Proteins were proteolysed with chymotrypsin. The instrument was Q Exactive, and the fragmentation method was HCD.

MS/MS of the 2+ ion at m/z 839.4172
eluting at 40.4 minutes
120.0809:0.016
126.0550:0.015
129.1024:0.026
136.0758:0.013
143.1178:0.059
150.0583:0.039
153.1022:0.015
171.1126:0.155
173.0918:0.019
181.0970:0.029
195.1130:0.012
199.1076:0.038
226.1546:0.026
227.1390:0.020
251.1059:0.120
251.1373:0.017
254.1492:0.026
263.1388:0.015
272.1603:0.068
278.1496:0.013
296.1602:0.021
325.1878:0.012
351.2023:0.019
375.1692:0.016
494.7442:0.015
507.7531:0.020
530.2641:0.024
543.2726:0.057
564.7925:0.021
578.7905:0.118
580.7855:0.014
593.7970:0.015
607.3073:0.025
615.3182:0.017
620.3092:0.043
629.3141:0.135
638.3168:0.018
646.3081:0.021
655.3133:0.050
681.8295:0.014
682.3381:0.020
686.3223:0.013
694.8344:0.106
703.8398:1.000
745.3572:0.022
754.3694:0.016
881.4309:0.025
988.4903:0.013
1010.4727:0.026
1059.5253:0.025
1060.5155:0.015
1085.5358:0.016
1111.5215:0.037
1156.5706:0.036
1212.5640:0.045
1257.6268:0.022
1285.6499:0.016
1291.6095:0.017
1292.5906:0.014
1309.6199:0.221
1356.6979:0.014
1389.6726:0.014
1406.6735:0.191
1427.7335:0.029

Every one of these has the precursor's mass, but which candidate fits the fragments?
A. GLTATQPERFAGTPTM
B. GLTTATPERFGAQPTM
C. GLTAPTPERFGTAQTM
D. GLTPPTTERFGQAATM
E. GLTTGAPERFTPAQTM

(D)
Looking at matched b and y ions, we get 9 for A, 8 for B, 8 for C, 16 for D and 8 for E.

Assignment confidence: 0.99
Identified fragments:
120.08  Imm-F
143.12  a2
150.06  y1
153.10  b2-18
171.11  b2
173.09  internal AT
181.10  internal TP-18
195.11  internal PP
199.11  internal TP
251.11  y2
254.15  b3-18
272.16  b3
278.15  internal TPP-18
296.16  internal TPP
351.20  b4-18
375.17  y4-18
646.31  y12-18^2
655.31  y12^2
694.83  y13-18^2
703.84  y13^2
745.36  y14-18^2
754.37  y14^2
881.43  y8
1010.47  y9
1111.52  y10
1212.56  y11
1285.65  b12
1291.61  y12-18
1292.59  y12-17
1309.62  y12
1356.70  b13
1406.67  y13
1427.73  b14